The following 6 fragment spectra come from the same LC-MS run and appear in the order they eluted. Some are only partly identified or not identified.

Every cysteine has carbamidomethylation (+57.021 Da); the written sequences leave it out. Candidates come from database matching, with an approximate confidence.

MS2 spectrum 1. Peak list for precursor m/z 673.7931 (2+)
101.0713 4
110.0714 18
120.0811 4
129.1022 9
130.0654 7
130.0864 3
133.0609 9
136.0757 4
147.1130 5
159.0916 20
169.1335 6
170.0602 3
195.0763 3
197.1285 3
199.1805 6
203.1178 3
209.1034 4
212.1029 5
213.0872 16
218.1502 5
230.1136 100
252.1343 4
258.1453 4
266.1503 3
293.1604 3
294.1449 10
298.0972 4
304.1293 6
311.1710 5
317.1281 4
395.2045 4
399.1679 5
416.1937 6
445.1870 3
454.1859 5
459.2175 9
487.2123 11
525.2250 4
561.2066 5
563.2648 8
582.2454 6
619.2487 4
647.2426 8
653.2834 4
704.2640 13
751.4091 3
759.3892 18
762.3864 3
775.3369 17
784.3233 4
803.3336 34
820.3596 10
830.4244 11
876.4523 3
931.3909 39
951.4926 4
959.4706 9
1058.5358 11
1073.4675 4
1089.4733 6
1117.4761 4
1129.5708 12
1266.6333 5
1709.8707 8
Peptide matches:
#1 FMAHCGVQWPN (99%)
Molecular formula: C60H83N17O15S2
Cleavages seen: 7 of 10
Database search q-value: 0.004
Measured neutral mass: 1345.572 Da
Stretches of unproven order: F1-H4
Fragment assignments: {"133.0609": "y1", "230.1136": "y2", "416.1937": "y3", "487.2123": "b4", "647.2426": "b5", "704.2640": "b6", "803.3336": "b7", "931.3909": "b8", "1117.4761": "b9", "212.1029": "y2-H2O", "213.0872": "y2-NH3", "399.1679": "y3-NH3", "459.2175": "a4", "619.2487": "a5", "775.3369": "a7", "1089.4733": "a9", "209.1034": "internal AH", "298.0972": "internal HC", "317.1281": "internal CGV", "445.1870": "internal CGVQ", "454.1859": "internal HCGV", "101.0713": "immonium Q", "110.0714": "immonium H", "120.0811": "immonium F", "159.0916": "immonium W"}

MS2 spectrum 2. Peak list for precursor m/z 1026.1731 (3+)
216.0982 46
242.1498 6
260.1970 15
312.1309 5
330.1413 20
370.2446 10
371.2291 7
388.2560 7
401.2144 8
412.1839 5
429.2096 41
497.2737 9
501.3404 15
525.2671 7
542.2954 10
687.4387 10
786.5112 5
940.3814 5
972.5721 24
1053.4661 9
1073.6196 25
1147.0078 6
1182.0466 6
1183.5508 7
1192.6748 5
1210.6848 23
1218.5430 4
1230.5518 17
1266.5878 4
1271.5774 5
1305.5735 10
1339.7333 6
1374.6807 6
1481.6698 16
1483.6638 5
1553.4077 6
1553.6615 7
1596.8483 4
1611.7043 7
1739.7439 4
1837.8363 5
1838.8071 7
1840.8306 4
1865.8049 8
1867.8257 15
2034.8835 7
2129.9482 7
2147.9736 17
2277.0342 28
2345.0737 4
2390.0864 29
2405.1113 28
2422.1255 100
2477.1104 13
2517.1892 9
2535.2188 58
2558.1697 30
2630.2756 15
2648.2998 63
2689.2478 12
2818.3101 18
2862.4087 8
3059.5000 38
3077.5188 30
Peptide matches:
#1 NTNVLLGAQNMSTDEQGAHTGEVSVLQLK with a sodium ion in place of a proton (+21.982 Da) (unlocalised) (90%)
Measured neutral mass: 3075.497 Da
Fragment assignments: {"260.1970": "y2", "388.2560": "y3", "501.3404": "y4", "687.4387": "y6", "786.5112": "y7", "972.5721": "y9", "1073.6196": "y10", "1210.6848": "y11", "2422.1255": "y23", "2535.2188": "y24", "2648.2998": "y25", "216.0982": "b2", "330.1413": "b3", "429.2096": "b4", "542.2954": "b5", "1481.6698": "b14", "2390.0864": "b23", "2477.1104": "b24", "2689.2478": "b26", "370.2446": "y3-H2O", "371.2291": "y3-NH3", "1192.6748": "y11-H2O", "2277.0342": "y21-NH3", "2405.1113": "y23-NH3", "2517.1892": "y24-H2O", "2630.2756": "y25-H2O", "312.1309": "b3-H2O", "412.1839": "b4-NH3", "525.2671": "b5-NH3", "1230.5518": "b24-NH3 2+", "2558.1697": "b25-H2O", "401.2144": "a4", "242.1498": "internal LQ"}

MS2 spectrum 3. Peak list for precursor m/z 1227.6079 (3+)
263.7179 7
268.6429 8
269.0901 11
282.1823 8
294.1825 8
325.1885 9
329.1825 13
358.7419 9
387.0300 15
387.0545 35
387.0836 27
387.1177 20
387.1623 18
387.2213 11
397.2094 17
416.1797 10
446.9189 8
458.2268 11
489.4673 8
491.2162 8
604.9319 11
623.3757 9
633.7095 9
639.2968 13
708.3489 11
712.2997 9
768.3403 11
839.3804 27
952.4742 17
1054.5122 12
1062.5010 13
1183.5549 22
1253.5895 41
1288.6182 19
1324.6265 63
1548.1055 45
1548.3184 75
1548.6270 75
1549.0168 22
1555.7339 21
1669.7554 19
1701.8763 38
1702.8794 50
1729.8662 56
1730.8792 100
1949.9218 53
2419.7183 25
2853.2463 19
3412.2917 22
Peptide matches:
#1 SIQELGDYRPEINTLPAIDTQAAETLAETDEFK via the M+2 peak (85%)
#2 another sequence or form (15%)
Molecular formula: C160H252N40O59
Cleavages seen: 11 of 32
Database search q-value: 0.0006
Measured neutral mass: 3679.802 Da (M+2 peak)
Stretches of unproven order: S1-Q3, L5-E11, I12-L15, P16-Q21, A23-T25, T29-E31, F32-K33
Fragment assignments: {"294.1825": "y2", "639.2968": "y5", "768.3403": "y6", "839.3804": "y7", "952.4742": "y8", "1253.5895": "y11", "1324.6265": "y12", "1949.9218": "y18", "329.1825": "b3", "458.2268": "b4", "1288.6182": "b11", "1729.8662": "b15", "1701.8763": "a15", "282.1823": "internal LPA", "397.2094": "internal PAID", "416.1797": "internal DTQA", "1702.8794": "a15 isotope", "1730.8792": "b15 isotope"}

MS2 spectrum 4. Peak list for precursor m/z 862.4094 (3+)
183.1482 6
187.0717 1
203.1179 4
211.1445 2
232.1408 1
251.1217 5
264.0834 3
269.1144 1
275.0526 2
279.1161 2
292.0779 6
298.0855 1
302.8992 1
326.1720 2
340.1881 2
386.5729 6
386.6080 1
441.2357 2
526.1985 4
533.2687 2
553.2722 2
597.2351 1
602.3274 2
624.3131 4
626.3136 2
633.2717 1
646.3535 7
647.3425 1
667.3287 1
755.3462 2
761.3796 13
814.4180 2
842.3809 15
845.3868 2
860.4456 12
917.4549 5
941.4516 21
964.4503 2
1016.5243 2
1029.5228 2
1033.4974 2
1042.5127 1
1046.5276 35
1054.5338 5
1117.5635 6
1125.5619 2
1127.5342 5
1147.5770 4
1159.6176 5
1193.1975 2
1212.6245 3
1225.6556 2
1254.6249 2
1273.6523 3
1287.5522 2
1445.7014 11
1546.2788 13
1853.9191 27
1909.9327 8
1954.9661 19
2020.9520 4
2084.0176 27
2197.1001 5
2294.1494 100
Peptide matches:
#1 MCPIETPEGPNIGLIVSMANYTR with a sodium ion in place of a proton (+21.982 Da); the site is not settled (90%)
Measured neutral mass: 2584.206 Da
Fragment assignments: {"553.2722": "y4", "624.3131": "y5", "755.3462": "y6", "842.3809": "y7", "941.4516": "y8", "1054.5338": "y9", "1853.9191": "y17", "1954.9661": "y18", "2084.0176": "y19", "1042.5127": "y19 2+", "2197.1001": "y20", "2294.1494": "y21", "1147.5770": "y21 2+", "292.0779": "b2", "1033.4974": "y19-H2O 2+", "264.0834": "a2", "183.1482": "internal PI-CO", "211.1445": "internal PI", "340.1881": "internal PIE", "441.2357": "internal PIET"}

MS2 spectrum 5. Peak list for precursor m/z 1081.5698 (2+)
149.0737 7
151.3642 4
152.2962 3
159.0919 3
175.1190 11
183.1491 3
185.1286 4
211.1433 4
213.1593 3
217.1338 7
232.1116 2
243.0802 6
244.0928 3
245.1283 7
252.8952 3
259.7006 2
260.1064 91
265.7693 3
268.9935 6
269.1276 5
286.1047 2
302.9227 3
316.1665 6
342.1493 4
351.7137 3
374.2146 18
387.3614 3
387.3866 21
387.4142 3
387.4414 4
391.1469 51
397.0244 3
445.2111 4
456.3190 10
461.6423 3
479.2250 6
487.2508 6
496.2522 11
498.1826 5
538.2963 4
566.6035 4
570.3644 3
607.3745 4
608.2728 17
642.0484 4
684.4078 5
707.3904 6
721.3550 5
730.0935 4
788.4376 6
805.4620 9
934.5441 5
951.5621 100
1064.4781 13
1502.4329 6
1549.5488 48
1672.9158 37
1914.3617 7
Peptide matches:
#1 MQMVPFAEYIPGINNPLVK via the M+1 peak (75%)
#2 another sequence or form (25%)
Measured neutral mass: 2161.125 Da (M+1 peak)
Fragment assignments: {"456.3190": "y4", "570.3644": "y5", "684.4078": "y6", "951.5621": "y9", "260.1064": "b2", "391.1469": "b3", "934.5441": "y9-NH3", "243.0802": "b2-NH3", "232.1116": "a2", "183.1491": "internal IP-CO", "211.1433": "internal IP", "213.1593": "internal LV", "217.1338": "internal PF-CO", "245.1283": "internal PF", "316.1665": "internal PFA", "445.2111": "internal PFAE", "496.2522": "internal PGINN", "608.2728": "internal PFAEY", "721.3550": "internal PFAEYI"}

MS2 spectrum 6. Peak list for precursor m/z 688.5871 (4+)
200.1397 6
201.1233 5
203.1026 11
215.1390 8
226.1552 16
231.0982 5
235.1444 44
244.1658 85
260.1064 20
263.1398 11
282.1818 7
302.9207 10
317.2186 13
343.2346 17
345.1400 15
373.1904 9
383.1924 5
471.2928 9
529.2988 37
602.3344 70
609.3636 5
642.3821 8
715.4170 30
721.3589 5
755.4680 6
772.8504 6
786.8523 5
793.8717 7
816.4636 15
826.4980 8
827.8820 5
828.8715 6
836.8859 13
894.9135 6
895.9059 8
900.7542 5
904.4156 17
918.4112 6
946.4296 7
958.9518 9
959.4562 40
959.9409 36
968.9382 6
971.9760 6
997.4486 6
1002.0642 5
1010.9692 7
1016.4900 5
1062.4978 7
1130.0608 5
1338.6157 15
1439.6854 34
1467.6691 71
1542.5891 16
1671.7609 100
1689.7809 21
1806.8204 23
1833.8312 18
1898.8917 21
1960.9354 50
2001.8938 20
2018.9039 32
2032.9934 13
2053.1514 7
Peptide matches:
#1 VYTENIAPALVEEFGYTTIMQVPK plus a calcium ion in place of two protons (+37.947 Da), site not determined (90%)
Measured neutral mass: 2750.319 Da
Fragment assignments: {"244.1658": "y2", "343.2346": "y3", "471.2928": "y4", "602.3344": "y5", "715.4170": "y6", "816.4636": "y7", "1960.9354": "y17", "1016.4900": "y18 2+", "1130.0608": "y20 2+", "263.1398": "b2", "1338.6157": "b12", "1467.6691": "b13", "1671.7609": "b15", "226.1552": "y2-H2O", "971.9760": "y17-H2O 2+", "2018.9039": "b18-H2O", "235.1444": "a2", "203.1026": "internal TT", "215.1390": "internal TI", "231.0982": "internal TE", "260.1064": "internal MQ", "282.1818": "internal IAP", "345.1400": "internal TEN", "373.1904": "internal IMQ"}

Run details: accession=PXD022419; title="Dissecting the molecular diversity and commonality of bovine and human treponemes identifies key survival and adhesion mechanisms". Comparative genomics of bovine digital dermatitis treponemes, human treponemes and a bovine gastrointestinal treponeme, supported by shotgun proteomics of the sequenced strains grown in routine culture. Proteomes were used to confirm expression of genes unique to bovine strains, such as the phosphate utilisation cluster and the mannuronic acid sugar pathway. Experimental condition: organism: Treponema phagedenis; material: cell pellet. For digestion, trypsin was used. Measured on Q Exactive.